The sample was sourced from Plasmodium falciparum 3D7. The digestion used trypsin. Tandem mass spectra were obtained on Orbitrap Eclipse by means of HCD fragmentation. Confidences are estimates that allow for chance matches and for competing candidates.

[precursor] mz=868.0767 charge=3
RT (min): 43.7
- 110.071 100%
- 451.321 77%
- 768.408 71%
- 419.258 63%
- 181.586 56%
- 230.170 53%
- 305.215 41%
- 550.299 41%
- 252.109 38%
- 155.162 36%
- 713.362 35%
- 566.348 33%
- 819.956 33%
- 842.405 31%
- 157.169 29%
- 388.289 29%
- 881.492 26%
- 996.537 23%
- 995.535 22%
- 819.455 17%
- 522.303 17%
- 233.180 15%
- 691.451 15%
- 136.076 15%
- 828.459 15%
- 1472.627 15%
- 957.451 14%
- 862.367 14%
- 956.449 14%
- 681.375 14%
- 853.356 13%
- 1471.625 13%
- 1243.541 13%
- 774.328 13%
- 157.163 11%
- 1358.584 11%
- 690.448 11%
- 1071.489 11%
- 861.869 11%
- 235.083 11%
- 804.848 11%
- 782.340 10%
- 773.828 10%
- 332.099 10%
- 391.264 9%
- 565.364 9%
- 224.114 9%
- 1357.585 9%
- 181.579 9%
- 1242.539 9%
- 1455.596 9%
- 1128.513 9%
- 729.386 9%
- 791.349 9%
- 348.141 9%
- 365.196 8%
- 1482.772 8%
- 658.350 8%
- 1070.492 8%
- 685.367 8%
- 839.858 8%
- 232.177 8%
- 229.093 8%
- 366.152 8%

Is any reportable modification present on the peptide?
Yep: a TMTpro tag on the N-terminus and a TMTpro tag on K17.

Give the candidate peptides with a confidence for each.
(tmtpro)-NMYENNGDNNHNISDDK(tmtpro)
P(correct): 99%
Alternatives: n/a

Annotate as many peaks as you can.
y1 at 451.32; y2 at 566.35; y3 at 681.38; y4 at 768.41; y5 at 881.49; y6 at 995.54; b1 at 419.26; b2 at 550.30; b3 at 713.36; b4 at 842.41; b5 at 956.45; b6 at 1070.49; b8 at 1242.54; a1 at 391.26; a2 at 522.30; a3 at 685.37; internal NH-CO at 224.11; internal NN at 229.09; internal NH at 252.11; internal HNI at 365.20; internal NNH at 366.15; immonium H at 110.07; immonium Y at 136.08; whole tag at 305.22; b5 isotope at 957.45; y6 isotope at 996.54; b8 isotope at 1243.54